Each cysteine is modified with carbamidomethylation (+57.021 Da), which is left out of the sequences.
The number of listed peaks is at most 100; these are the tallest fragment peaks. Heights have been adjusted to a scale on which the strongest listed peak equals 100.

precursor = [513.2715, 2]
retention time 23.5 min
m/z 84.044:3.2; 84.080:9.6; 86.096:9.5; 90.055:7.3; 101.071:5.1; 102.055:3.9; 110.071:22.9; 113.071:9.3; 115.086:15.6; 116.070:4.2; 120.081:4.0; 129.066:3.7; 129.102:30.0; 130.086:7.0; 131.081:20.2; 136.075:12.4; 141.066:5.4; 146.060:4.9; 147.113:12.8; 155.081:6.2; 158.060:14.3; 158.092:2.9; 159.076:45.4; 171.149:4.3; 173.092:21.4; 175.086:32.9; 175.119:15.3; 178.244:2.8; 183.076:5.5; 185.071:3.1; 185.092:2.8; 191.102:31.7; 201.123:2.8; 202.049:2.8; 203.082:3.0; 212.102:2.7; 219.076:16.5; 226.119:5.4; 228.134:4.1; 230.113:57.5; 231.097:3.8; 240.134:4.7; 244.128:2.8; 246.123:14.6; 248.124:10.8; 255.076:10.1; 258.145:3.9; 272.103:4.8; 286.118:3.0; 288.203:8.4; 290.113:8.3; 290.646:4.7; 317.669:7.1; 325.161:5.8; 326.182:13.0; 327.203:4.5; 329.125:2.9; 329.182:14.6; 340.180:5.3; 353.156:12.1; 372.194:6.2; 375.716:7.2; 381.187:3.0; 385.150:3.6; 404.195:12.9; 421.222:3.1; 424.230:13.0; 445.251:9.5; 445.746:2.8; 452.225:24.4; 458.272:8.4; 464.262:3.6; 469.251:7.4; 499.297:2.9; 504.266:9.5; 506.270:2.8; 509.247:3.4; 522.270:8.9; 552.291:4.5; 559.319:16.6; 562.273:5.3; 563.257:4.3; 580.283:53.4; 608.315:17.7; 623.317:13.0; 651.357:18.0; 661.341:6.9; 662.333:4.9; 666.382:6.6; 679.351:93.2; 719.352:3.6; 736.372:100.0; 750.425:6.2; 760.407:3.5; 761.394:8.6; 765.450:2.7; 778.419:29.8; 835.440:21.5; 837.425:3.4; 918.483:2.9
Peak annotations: 90.055 y1 +A | 191.102 y2 +T | 248.124 y3 +G | 129.066 b2 +AG | 353.156 b4 +SH | 452.225 b5 +V | 580.283 b6 +Q | 290.646 b6 2+ | 679.351 b7 +V | 340.180 b7 2+ | 778.419 b8 +V | 835.440 b9 +G | 173.092 y2-H2O | 230.113 y3-H2O | 329.182 y4-H2O | 562.273 b6-H2O | 563.257 b6-NH3 | 661.341 b7-H2O | 760.407 b8-H2O | 761.394 b8-NH3 | 918.483 b10-H2O | 101.071 a2 | 325.161 a4 | 424.230 a5 | 552.291 a6 | 651.357 a7 | 750.425 a8 | 504.266 precursor-H2O 2+ | 240.134 internal VGT-H2O | 258.145 internal VGT | 327.203 internal VQV | 381.187 internal GSHV | 464.262 internal HVQV | 84.044 Q-NH3 immonium | 110.071 H immonium
Best match: AGSHVQVVGTA [99%]
Modifications: none | Elemental formula: C43H72N14O15 | Monoisotopic mass: 1024.5302 Da | Mass error: -1.7 ppm | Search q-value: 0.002 | Peptide ends: one end was not made by the enzyme

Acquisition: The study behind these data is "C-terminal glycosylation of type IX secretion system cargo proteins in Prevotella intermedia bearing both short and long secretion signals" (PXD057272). The sample derives from Prevotella intermedia ATCC 25611 = DSM 20706. Sample conditions: strain: ATCC 25611; medium: brain-heart infusion and tryptic soy broth with hemin, vitamin K and cysteine; time: 24 h growth. Protease: trypsin. Spectra were acquired on Orbitrap Fusion Lumos.